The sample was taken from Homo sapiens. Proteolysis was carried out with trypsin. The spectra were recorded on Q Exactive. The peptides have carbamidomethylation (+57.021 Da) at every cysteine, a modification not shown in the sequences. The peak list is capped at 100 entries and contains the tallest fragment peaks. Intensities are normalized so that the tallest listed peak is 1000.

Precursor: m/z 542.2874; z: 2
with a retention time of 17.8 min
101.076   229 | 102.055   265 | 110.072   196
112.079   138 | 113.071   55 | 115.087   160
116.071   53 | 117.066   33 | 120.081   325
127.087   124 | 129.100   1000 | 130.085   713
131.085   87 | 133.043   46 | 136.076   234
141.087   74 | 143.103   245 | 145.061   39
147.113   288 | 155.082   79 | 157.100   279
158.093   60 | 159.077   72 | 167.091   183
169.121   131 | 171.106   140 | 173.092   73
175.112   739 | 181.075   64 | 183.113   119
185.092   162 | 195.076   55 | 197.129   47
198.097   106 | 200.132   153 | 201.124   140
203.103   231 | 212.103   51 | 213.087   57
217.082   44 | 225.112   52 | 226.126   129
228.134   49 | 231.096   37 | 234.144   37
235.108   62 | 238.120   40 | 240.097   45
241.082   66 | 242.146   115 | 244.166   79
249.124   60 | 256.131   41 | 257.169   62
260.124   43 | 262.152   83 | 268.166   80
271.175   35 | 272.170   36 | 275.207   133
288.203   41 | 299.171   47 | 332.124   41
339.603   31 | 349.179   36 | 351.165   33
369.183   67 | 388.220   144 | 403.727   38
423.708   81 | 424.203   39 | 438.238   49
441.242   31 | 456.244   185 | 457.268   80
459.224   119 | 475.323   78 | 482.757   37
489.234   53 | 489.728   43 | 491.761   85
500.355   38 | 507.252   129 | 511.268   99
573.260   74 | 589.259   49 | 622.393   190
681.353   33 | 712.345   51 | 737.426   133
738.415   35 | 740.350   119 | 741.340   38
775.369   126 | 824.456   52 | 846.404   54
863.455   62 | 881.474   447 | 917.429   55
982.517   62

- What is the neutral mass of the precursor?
  Neutral mass: 1082.560 Da; formula: (m/z − 1.00728) × 2.

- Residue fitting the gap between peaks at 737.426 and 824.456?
  Measured gap 87.030 versus residue mass 87.032: a match to serine (S).

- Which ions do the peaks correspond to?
  120.081 F immonium; 130.085 y1-NH3; 147.113 y1; 185.092 b2-H2O; 203.103 b2; 260.124 b3; 275.207 y2; 403.727 y7-H2O^2; 441.242 y8^2; 475.323 y4; 482.757 y9-H2O^2; 491.761 y9^2; 622.393 y5; 737.426 y6; 824.456 y7; 863.455 y8-H2O; 881.474 y8; 982.517 y9

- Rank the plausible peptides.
  1) TTGSDFSLKK (confidence 0.99)

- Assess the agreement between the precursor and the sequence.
  The mass error is -0.5 ppm, as the calculated m/z is 542.2877.